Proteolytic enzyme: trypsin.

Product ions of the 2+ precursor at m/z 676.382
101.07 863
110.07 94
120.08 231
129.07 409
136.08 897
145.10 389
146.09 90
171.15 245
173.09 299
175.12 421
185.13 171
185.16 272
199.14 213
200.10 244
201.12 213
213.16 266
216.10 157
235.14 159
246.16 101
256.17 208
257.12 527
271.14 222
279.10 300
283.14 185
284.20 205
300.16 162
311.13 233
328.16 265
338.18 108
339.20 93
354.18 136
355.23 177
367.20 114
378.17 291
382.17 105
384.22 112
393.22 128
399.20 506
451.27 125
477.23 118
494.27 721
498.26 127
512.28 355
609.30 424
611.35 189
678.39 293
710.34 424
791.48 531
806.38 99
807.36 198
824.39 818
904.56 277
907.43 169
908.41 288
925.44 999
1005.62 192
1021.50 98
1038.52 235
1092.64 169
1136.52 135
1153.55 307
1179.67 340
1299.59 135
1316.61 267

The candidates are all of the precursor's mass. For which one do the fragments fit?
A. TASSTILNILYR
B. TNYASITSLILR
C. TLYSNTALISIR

Answer: A
How many b and y ions match? 10 for A, 2 for B and 1 for C.

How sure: 99%
Fragment matches: imm Y (136.08); y6 (791.48); y1 (175.12); a2 (145.10); y10 (1179.67); b2 (173.09); y5 (678.39); y7 (904.56); y8 (1005.62); y9 (1092.64); y3 (451.27); y2 (338.18)
Looks chimeric with: GAQAAIVVYDITNTDTFAR/3 at m/z 676.01, with b2 (129.07); y2 (246.16); b3 (257.12); b4 (328.16); y3 (393.22); b5 (399.20); y4 (494.27); b6 (512.28); y5 (609.30); b7 (611.35); y7 (824.39); y8 (925.44); y9 (1038.52); y10 (1153.55); y11 (1316.61)